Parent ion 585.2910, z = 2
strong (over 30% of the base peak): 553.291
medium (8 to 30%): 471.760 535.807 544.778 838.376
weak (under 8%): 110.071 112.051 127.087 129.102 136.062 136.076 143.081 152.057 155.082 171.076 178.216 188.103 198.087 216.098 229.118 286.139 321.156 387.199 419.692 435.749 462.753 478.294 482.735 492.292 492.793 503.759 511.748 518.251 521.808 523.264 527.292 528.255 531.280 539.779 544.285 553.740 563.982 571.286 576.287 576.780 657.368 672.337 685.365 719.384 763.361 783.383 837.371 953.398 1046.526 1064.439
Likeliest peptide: RTEGQLM(+15.99)RY (probable)
Modified residues: oxidation on M7; Mass error: +1.3 ppm; Share of listed intensity explained: 50%; Backbone bonds with an ion: 2 of 8; Taxon: Homo sapiens; Precursor neutral mass: 1168.567 Da
What each peak is: 553.291 precursor-CH4SO^2 | 576.780 precursor-NH3^2 | 576.287 precursor-H2O^2 | 387.199 b3 | 136.076 immonium Y | 783.383 y6 | 657.368 a6 | 685.365 b6 | 321.156 y2-NH3 | 719.384 y6-CH4SO

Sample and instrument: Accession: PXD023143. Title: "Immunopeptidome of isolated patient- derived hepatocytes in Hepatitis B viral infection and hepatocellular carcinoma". Origin (species): Homo sapiens. Recorded for this sample: extract: HLA-I bound peptides (immunoprecipitation). The analysis was done without digesting the sample with a protease. Precursors were fragmented using HCD; instrument: Orbitrap Fusion Lumos.